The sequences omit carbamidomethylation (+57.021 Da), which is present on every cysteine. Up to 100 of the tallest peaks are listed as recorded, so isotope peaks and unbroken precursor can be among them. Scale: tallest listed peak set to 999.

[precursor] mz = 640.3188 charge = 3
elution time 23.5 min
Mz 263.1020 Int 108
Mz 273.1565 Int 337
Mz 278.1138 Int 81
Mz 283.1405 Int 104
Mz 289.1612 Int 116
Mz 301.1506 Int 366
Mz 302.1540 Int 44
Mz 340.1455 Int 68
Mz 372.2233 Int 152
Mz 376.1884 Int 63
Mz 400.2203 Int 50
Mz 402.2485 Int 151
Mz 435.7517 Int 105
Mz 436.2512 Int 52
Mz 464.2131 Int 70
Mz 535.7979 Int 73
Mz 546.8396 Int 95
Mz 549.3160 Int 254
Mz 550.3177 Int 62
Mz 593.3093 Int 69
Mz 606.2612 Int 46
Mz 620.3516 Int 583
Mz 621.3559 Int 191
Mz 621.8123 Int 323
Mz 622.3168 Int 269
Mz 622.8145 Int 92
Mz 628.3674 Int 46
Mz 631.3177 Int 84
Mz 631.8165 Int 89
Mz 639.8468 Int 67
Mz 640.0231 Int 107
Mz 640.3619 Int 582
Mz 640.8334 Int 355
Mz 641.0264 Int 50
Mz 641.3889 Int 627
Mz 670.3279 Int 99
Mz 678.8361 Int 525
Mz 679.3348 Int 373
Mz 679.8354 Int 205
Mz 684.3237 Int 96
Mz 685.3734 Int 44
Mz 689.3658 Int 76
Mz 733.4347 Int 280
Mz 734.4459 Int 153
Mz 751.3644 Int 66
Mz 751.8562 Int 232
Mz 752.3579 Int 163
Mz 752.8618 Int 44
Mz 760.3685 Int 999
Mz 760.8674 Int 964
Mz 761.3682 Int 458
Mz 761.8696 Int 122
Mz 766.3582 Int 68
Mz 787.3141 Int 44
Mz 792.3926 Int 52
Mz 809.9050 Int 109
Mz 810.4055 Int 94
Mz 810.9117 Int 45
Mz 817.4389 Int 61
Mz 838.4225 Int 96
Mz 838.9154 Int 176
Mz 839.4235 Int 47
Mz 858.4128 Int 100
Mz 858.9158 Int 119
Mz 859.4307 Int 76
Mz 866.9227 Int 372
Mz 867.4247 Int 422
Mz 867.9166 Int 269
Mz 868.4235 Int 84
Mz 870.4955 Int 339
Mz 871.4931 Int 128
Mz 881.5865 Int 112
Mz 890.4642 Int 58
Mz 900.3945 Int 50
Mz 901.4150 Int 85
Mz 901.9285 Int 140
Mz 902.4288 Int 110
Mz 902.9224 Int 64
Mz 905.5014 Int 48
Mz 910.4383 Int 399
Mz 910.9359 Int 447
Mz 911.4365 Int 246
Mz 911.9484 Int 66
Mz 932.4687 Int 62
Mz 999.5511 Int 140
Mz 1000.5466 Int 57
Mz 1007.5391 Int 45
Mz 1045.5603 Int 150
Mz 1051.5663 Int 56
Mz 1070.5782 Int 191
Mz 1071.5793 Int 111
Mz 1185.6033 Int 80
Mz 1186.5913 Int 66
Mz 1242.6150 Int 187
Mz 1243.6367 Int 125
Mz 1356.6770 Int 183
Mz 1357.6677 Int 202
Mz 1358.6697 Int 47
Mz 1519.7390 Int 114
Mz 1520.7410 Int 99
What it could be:
1. VSGGVYNGDAEHIAFLNR (0.99)
Formula: C84H127N25O27
Intensity explained: 72%
Bond coverage: 16 of 17
Peak annotations:
m/z 273.1565: a4
m/z 278.1138: internal YN
m/z 283.1405: b4-18
m/z 289.1612: y2
m/z 301.1506: b4
m/z 302.1540: b4 13C
m/z 372.2233: a5
m/z 400.2203: b5
m/z 402.2485: y3
m/z 435.7517: y7^2
m/z 436.2512: y7^2 13C
m/z 535.7979: y9^2
m/z 549.3160: y4
m/z 550.3177: y4 13C
m/z 593.3093: y10^2
m/z 620.3516: y5
m/z 621.3559: y5 13C
m/z 621.8123: y11^2
m/z 622.3168: y11^2 13C
m/z 622.8145: y11^2 13C2
m/z 670.3279: y12-17^2
m/z 678.8361: y12^2
m/z 679.3348: y12^2 13C
m/z 679.8354: y12^2 13C2
m/z 733.4347: y6
m/z 751.3644: y13-18^2
m/z 751.8562: y13-17^2
m/z 752.3579: y13-17^2 13C
m/z 752.8618: y13-17^2 13C2
m/z 760.3685: y13^2
m/z 760.8674: y13^2 13C
m/z 761.3682: y13^2 13C2
m/z 761.8696: y13^2 13C3
m/z 809.9050: y14^2
m/z 810.4055: y14^2 13C
m/z 810.9117: y14^2 13C2
m/z 838.4225: y15^2
m/z 858.4128: y16-17^2
m/z 858.9158: y16-17^2 13C
m/z 866.9227: y16^2
m/z 867.4247: y16^2 13C
m/z 870.4955: y7
m/z 871.4931: y7 13C
m/z 901.9285: y17-17^2
m/z 902.4288: y17-17^2 13C
m/z 902.9224: y17-17^2 13C2
m/z 910.4383: y17^2
m/z 910.9359: y17^2 13C
m/z 911.4365: y17^2 13C2
m/z 999.5511: y8
m/z 1000.5466: y8 13C
m/z 1070.5782: y9
m/z 1071.5793: y9 13C
m/z 1185.6033: y10
m/z 1242.6150: y11
m/z 1356.6770: y12
m/z 1519.7390: y13
m/z 1520.7410: y13 13C

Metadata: Sample: Myxococcus xanthus. The sample: material: cells; treatment: biotin 100 µM and cephalexin 35 µg/ml; time: 4 h; medium: 1% CTT liquid medium; extract: streptavidin enrichment of biotinylated proteins, on-bead tryptic digest. The sample was digested using trypsin. Mass spectrometer: Orbitrap Exploris 480. Fragmentation method: HCD.